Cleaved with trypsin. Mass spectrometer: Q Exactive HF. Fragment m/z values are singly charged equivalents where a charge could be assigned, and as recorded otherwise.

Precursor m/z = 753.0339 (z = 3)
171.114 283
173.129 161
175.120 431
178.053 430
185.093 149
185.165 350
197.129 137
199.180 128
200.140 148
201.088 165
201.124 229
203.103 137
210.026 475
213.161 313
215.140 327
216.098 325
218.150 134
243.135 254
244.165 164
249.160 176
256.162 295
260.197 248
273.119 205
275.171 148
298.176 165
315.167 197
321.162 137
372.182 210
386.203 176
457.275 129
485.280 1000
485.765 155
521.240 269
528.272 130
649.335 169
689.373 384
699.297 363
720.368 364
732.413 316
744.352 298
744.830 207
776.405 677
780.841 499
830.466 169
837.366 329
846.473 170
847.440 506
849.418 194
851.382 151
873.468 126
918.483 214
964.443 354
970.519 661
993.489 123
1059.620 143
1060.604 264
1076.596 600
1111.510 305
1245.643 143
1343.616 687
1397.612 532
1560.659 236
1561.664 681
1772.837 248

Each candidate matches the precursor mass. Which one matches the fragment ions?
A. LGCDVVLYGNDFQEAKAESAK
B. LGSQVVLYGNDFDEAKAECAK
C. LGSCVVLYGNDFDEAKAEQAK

Select B (LGSQVVLYGNDFDEAKAECAK). b and y ions with a match: 2 for A, 17 for B and 2 for C.

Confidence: very high, 99%
Fragment annotation: 218.150 (y2 +AK) | 321.162 (y3 +C) | 521.240 (y5 +AE) | 649.335 (y6 +K) | 720.368 (y7 +A) | 849.418 (y8 +E) | 964.443 (y9 +D) | 1111.510 (y10 +F) | 1397.612 (y13 +GND) | 699.297 (y13(2+)) | 1560.659 (y14 +Y) | 780.841 (y14(2+)) | 837.366 (y15(2+) +L) | 1772.837 (y16 +V) | 171.114 (b2 +LG) | 386.203 (b4 +SQ) | 485.280 (b5 +V) | 200.140 (y2-18) | 201.124 (y2-17) | 457.275 (a5) | 273.119 (int GSQ) | 315.167 (int SQV)